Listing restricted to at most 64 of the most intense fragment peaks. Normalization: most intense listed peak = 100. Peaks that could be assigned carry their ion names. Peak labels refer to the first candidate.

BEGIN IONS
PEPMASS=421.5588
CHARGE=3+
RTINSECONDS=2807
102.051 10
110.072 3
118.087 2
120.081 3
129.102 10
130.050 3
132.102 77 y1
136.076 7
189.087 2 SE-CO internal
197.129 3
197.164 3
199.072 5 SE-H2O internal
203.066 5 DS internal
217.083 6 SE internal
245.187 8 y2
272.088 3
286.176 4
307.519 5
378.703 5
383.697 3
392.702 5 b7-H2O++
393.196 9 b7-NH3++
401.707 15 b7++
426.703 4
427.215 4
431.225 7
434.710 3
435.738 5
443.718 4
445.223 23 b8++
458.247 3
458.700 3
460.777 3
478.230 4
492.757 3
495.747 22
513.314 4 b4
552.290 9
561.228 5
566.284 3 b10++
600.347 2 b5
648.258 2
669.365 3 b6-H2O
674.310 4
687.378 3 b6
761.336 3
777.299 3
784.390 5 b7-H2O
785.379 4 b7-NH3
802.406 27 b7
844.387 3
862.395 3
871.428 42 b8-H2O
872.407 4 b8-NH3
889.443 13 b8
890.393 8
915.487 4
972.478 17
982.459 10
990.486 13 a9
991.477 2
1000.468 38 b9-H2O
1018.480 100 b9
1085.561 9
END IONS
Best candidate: KLRDSSDSELL, firm, 99%
Elemental formula: C52H91N15O21
Calculated mass: 1261.6514 Da
Precursor mass error: +2.5 ppm
Matched intensity: 67%
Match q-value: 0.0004
Neutral mass: 1261.655 Da

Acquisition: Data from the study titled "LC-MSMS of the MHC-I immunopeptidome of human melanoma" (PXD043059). The analysed material came from Homo sapiens. The study maps the MHC class I immunopeptidome of human melanoma to identify tumor antigens for immunotherapy. HLA class I-bound peptides were immunopurified and sequenced by LC-MS/MS, and the peptides were identified against sample-specific databases built from RNA-sequencing. The deposited runs come from several melanoma samples (cell lines or tumor tissues), each injected once or twice, with no treatment groups. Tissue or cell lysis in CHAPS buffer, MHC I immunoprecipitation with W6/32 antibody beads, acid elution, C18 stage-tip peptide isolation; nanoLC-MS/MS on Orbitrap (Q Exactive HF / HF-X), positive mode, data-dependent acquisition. Sample conditions: extract: MHC class I immunoprecipitated peptides. Protease digestion: not performed.